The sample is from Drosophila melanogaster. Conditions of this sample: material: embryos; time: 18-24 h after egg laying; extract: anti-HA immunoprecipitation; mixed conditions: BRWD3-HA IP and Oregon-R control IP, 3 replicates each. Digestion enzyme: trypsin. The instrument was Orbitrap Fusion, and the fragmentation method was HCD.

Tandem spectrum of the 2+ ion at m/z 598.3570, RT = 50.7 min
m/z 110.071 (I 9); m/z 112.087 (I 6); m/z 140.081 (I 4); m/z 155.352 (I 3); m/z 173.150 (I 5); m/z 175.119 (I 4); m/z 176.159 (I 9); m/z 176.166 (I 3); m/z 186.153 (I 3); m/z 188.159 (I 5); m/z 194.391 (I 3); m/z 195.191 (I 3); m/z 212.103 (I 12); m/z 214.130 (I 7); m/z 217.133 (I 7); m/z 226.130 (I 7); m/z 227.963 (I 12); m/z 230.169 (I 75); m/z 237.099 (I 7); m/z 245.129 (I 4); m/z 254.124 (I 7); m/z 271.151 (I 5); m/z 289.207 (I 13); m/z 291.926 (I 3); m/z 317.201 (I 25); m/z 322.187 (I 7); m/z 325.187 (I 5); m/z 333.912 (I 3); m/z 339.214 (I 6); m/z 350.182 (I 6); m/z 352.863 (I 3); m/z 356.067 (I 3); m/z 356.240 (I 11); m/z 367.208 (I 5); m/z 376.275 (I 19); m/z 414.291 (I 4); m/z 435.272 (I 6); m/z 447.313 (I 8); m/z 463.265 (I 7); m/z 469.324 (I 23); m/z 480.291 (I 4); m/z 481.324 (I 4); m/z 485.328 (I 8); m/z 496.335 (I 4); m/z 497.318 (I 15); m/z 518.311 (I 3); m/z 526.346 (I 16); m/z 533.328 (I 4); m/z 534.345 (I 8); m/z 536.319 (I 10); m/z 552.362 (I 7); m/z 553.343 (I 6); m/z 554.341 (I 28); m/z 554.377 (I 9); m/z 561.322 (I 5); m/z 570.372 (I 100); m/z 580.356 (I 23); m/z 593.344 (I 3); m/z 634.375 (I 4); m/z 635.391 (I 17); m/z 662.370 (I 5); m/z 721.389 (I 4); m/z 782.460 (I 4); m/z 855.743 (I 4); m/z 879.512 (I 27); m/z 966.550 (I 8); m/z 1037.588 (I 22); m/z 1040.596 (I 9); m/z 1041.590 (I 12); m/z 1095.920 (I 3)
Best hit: [+229.1629]-SPFTSAK[+229.1629]
Confidence: 0.99
Other candidates: none close
Modified residues: a TMT 6/10/11-plex tag on the N-terminus and a TMT 6/10/11-plex tag on K7 | Formula: C49[13C]8H92N10[15N]2O15 | Calculated mass: 1194.7014 Da | Precursor error: -1.6 ppm | Bonds covered: 6 of 6 | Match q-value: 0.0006 | Organism: Drosophila melanogaster | Measured neutral mass: 1194.699 Da | Order taken from the database: none
Assignments: 230.169 (cleaved tag), 289.207 (a1), 317.201 (b1), 376.275 (y1), 447.313 (y2), 533.328 (a3), 534.345 (y3), 561.322 (b3), 634.375 (a4), 635.391 (y4), 662.370 (b4), 782.460 (y5), 879.512 (y6)